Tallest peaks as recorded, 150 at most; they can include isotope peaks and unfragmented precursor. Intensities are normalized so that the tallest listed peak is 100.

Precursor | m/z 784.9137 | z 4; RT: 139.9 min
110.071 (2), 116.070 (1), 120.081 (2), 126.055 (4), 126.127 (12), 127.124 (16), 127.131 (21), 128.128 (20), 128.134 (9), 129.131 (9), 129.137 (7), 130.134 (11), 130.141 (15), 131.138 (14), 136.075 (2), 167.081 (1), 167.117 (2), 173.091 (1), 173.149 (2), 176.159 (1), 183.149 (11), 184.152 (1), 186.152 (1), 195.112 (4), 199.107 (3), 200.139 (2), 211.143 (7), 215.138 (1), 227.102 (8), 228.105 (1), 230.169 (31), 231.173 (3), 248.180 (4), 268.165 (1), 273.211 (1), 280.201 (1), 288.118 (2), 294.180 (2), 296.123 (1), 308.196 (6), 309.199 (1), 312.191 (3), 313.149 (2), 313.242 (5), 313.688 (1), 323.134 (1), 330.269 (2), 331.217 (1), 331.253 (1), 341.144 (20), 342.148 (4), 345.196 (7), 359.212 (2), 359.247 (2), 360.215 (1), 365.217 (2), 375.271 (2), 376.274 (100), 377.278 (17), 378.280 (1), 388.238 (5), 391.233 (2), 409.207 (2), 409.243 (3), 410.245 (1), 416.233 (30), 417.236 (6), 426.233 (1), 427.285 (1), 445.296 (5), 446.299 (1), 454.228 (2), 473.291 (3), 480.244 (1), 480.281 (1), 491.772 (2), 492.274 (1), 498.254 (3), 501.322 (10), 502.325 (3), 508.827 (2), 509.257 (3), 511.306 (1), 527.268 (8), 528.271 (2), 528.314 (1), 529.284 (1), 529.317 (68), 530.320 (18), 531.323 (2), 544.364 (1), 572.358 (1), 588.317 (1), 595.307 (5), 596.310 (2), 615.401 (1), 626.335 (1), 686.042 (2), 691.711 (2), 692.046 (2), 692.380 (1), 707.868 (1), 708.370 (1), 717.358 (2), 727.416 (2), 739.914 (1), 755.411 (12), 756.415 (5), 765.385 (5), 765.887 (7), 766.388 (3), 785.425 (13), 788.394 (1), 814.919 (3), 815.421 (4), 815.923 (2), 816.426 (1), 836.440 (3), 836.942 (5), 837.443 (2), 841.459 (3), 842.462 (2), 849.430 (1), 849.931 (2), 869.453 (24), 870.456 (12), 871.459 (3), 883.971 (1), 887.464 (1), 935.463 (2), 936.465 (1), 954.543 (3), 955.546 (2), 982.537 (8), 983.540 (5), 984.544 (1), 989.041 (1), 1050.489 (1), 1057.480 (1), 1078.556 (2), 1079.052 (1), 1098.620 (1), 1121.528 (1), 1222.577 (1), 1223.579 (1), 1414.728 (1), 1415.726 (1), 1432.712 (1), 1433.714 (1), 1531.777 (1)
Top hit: (+229.16)-DAIPENLPPLTADFAEDK(+229.16)DVC(+47.98)K(+229.16) [tentative]
Neutral mass: 3135.626 Da
Marked peaks: 120.081 (Imm-F), 126.127 (tag reporter), 127.124 (tag reporter), 127.131 (tag reporter), 128.128 (tag reporter), 128.134 (tag reporter), 129.131 (tag reporter), 129.137 (tag reporter), 130.134 (tag reporter), 130.141 (tag reporter), 131.138 (tag reporter), 167.117 (int PP-CO), 173.091 (int TA), 183.149 (int IP-CO), 184.152 (int IP-CO+i), 195.112 (int PP), 199.107 (int PE-CO), 211.143 (int IP), 215.138 (int LT), 227.102 (int PE), 228.105 (int PE+i), 230.169 (intact tag), 231.173 (intact tag+i), 288.118 (int TAD), 294.180 (int PLT-H2O), 308.196 (int LPP), 309.199 (int LPP+i), 312.191 (int PLT), 323.134 (int PEN-H2O), 341.144 (int PEN), 342.148 (int PEN+i), 345.196 (b(1)), 359.247 (y(1)-NH3), 376.274 (y(1)), 377.278 (y(1)+i), 378.280 (y(1)+2i), 388.238 (a(2)), 409.243 (int PPLT), 410.245 (int PPLT+i), 416.233 (b(2)), 417.236 (b(2)+i), 445.296 (int DK(+229.16)-CO), 446.299 (int DK(+229.16)-CO+i), 454.228 (int IPEN), 473.291 (int DK(+229.16)), 480.281 (int PPLTA), 498.254 (int PLTAD), 501.322 (a(3)), 502.325 (a(3)+i), 509.257 (y(2)-H2O), 511.306 (b(3)-H2O), 527.268 (y(2)), 528.271 (y(2)+i), 529.317 (b(3)), 530.320 (b(3)+i), 531.323 (b(3)+2i), 572.358 (int K(+229.16)DV), 588.317 (int DK(+229.16)D), 595.307 (int PPLTAD), 596.310 (int PPLTAD+i), 626.335 (y(3)), 717.358 (int EDK(+229.16)D), 727.416 (a(5)), 755.411 (b(5)), 756.415 (b(5)+i), 841.459 (a(6)), 842.462 (a(6)+i), 869.453 (b(6)), 870.456 (b(6)+i), 871.459 (b(6)+2i), 954.543 (a(7)), 955.546 (a(7)+i), 982.537 (b(7)), 983.540 (b(7)+i), 984.544 (b(7)+2i), 1098.620 (y(5))

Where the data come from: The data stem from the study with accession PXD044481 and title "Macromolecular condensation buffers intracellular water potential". Sample: Mus musculus. Conditions of this sample: material: primary lung fibroblasts; tmt channels: control, hypoosmotic, hyperosmotic, low temperature, high temperature (duplicates) mixed in one run. Proteolysis: trypsin. Acquired on Q Exactive with HCD.